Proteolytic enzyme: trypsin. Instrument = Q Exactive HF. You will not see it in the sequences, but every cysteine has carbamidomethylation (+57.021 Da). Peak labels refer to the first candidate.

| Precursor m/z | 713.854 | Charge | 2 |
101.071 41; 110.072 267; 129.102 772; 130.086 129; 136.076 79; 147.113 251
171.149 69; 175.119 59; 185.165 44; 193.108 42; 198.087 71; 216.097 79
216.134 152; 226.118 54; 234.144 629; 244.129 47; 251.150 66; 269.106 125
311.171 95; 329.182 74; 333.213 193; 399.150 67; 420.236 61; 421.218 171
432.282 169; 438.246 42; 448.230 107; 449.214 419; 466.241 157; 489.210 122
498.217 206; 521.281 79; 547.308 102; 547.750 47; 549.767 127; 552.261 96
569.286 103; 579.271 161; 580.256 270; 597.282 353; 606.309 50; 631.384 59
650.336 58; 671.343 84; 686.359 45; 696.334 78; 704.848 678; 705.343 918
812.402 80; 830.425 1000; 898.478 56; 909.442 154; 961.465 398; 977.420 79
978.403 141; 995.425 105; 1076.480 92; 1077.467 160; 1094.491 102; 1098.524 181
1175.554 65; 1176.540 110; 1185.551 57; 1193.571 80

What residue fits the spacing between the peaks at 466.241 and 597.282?
Observed difference: 131.041. Matching residue: methionine (M). Residue mass: 131.040.

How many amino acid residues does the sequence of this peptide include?
Number of residues: 13.

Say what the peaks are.
147.113  y1 +K
234.144  y2 +S
333.213  y3 +V
432.282  y4 +V
547.308  y5 +D
830.425  y8 +PAD
961.465  y9 +M
1098.524  y10 +H
549.767  y10 2+
606.309  y11 2+ +L
216.097  b2 +QS
329.182  b3 +L
466.241  b4 +H
597.282  b5 +M
995.425  b9
498.217  b9 2+
1094.491  b10 +V
547.750  b10 2+
1193.571  b11 +V
129.102  y1-H2O
130.086  y1-NH3
216.134  y2-H2O
198.087  b2-H2O
311.171  b3-H2O
448.230  b4-H2O
449.214  b4-NH3
579.271  b5-H2O
580.256  b5-NH3
977.420  b9-H2O
978.403  b9-NH3
489.210  b9-H2O 2+
1076.480  b10-H2O
1077.467  b10-NH3
1175.554  b11-H2O
1176.540  b11-NH3
101.071  a1
438.246  a4
569.286  a5
704.848  precursor-H2O 2+
705.343  precursor-NH3 2+
251.150  internal LH
269.106  internal HM
399.150  internal PADD
110.072  imm H

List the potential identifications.
QSLHMPADDVVSK
Match confidence: almost certain, 99%
Other possibilities: none in contention